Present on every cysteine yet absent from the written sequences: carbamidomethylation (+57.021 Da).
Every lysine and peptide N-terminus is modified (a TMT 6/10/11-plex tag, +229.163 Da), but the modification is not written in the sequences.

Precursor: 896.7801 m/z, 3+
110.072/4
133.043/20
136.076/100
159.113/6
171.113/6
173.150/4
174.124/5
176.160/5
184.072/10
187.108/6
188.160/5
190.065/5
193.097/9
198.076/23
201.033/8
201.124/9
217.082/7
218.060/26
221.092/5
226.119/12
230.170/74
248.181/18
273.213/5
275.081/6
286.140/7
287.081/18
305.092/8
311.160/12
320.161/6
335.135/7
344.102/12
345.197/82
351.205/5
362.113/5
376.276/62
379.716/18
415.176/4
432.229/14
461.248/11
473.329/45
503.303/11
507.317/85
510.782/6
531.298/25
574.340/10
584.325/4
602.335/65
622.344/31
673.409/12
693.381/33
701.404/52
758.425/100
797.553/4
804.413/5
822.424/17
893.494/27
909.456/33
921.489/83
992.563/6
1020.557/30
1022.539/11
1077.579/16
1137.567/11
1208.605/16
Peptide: N(+0.98)SVAVGYVGCGSVADLSEADMK (0.99)
Chemical formula: C108[13C]8H188N26[15N]2O40S2; Calculated mass: 2687.3188 Da; Intensity explained: 84%; Backbone bonds with an ion: 18 of 21; Residues whose order the peaks leave open: C10-V13
Peak assignments:
ion	m/z
Imm-C(cam)	133.043
Imm-Y	136.076
internal-SV-CO	159.113
internal-VA	171.113
internal-SV	187.108
internal-GC-CO	190.065
internal-GY-CO	193.097
internal-LS	201.124
internal-SE	217.082
internal-GC	218.060
internal-GY	221.092
tag ion	230.170
internal-GCG	275.081
internal-VAD	286.140
internal-CGS-H2O	287.081
internal-CGS	305.092
internal-VGY	320.161
b1	345.197
internal-GCGS	362.113
y1	376.276
b2	432.229
a3	503.303
y2	507.317
b3	531.298
a4	574.340
b4-H2O	584.325
b4	602.335
y3	622.344
a5	673.409
y4	693.381
b5	701.404
b6	758.425
y5-H2O	804.413
y5	822.424
a7	893.494
y6	909.456
b7	921.489
a8	992.563
b8	1020.557
y7	1022.539
b9	1077.579
y8	1137.567
y9	1208.605

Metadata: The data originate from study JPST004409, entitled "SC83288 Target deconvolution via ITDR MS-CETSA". Sample: Plasmodium falciparum. Target deconvolution of the antimalarial compound SC83288 in live Plasmodium falciparum using isothermal dose-response mass spectrometry cellular thermal shift assay (ITDR-MS-CETSA). Cells were treated with a 10-point drug concentration range plus DMSO, heated at one of four temperatures (37, 50, 55, 60 °C), and the dose series was multiplexed by TMT labelling and split into 20 high-pH fractions per temperature. Recorded for this sample: run type: fraction series; material: live cells; treatment: SC83288 dose series and vehicle (DMSO); thermal challenge temperature: 37 °C; TMT channels: 10-point SC83288 concentration range and DMSO; fraction: 8. Digestion protease: trypsin. Instrument: Q Exactive (fragmentation by HCD).